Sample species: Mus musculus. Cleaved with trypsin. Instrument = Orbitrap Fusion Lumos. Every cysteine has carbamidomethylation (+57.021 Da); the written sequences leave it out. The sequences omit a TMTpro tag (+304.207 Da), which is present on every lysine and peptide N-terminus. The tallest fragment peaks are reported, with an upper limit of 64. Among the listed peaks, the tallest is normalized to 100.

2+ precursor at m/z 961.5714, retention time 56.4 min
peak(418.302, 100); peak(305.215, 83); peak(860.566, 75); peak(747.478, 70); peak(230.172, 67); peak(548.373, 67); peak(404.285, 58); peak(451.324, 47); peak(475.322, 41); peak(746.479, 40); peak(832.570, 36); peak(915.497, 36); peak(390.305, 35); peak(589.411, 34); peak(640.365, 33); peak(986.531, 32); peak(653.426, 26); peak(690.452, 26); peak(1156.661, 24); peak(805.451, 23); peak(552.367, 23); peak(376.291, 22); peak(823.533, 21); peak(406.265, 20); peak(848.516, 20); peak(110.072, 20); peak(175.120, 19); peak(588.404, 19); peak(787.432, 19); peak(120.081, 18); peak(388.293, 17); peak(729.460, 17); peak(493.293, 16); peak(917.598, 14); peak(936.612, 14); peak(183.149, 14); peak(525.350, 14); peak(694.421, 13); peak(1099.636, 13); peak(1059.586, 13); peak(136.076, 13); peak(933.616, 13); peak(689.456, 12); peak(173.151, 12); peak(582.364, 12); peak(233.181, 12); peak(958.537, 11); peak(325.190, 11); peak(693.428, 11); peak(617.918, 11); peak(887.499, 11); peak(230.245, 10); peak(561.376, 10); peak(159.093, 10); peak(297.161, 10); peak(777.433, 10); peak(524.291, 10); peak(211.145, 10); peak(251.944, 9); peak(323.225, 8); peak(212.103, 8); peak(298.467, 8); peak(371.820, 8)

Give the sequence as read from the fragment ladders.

Since the precursor at m/z 961.5714 has charge 2+, its neutral mass is 1921.128 Da.

y ions: C-terminus first, starting mass water plus a proton (19.018):
y1 451.324: +432.306 = K(+304.21)
y2 552.367: +101.043 = T
y3 653.426: +101.059 = T
y5 823.533: +170.107 = maybe A + V, or G + L/I; order not shown
y6 936.612: +113.079 = L/I
Subtract the last y ion from the whole peptide (MH+): 985.52 = a gap, left open

b ions: N-terminus first, starting mass one proton (1.007):
b1 406.265: +405.258 = T with the terminal +304.21
b2 493.293: +87.028 = S
b3 640.365: +147.072 = F
b4 787.432: +147.067 = F
b5 915.497: +128.065 = Q
b6 986.531: +71.034 = A

From these steps alone: TSFFQAL{170.107}TTK. L = Leu or Ile.

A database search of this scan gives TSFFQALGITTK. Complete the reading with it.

170.107 Da is GI, whose residues add up to 170.106.
The peptide's calculated mass is 1921.117 Da.

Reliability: 99%
Fragment assignments: 451.324 y1, 552.367 y2, 653.426 y3, 823.533 y5, 936.612 y6, 406.265 b1, 493.293 b2, 640.365 b3, 787.432 b4, 915.497 b5, 986.531 b6, 1099.636 b7, 1156.661 b8, 887.499 a5, 958.537 a6, 120.081 immonium F, 305.215 whole tag